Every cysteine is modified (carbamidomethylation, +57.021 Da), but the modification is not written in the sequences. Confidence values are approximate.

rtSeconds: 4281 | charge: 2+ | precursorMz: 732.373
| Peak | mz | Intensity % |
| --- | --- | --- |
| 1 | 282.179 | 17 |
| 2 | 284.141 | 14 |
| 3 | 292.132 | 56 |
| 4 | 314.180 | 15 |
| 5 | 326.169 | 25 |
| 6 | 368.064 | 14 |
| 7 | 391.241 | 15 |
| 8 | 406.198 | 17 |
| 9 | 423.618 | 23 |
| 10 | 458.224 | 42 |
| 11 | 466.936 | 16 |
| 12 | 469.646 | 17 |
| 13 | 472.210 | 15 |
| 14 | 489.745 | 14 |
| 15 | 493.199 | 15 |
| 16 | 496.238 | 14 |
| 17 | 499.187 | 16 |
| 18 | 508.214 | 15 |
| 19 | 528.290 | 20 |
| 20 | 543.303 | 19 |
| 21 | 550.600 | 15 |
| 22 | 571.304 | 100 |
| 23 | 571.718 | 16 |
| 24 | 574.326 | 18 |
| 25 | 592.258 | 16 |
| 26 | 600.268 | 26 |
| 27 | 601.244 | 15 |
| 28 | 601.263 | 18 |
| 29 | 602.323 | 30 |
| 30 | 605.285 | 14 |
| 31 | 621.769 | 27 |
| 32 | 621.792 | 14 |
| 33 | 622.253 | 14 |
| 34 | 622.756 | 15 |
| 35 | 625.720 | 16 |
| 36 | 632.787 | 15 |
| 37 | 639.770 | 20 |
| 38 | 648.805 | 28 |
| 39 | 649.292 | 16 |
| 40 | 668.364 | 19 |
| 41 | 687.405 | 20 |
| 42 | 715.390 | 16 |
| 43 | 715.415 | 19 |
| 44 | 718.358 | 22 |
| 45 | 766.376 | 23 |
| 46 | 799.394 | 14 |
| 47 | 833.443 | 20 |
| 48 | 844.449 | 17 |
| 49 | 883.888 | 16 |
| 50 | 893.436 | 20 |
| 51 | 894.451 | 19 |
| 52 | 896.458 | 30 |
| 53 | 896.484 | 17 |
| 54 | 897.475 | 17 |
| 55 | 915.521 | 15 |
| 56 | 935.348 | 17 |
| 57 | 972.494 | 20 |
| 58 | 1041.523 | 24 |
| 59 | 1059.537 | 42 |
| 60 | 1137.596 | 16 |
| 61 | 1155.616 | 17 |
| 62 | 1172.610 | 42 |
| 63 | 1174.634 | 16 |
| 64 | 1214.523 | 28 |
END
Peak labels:
y2+ 292.13
int(PLD) 326.17
int(SLQE) 458.22
b5+ 571.30
b6+ 668.36
y7+ 893.44
b8+ 896.48
b9-H2O+ 1041.52
b9+ 1059.54
b10-NH3+ 1155.62
b10+ 1172.61
Sequences that fit:
#1 ISLQEPLDYLLC (50%)
#2 other (50%)
Measured neutral mass: 1462.731 Da

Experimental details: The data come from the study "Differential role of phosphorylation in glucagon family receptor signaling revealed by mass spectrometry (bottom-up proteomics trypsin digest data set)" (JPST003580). Biological source: Homo sapiens. Conditions of this sample: strain: FreeStyle 293-F; material: cells; treatment: vehicle (DMSO); time: 10 min. Protease used: trypsin.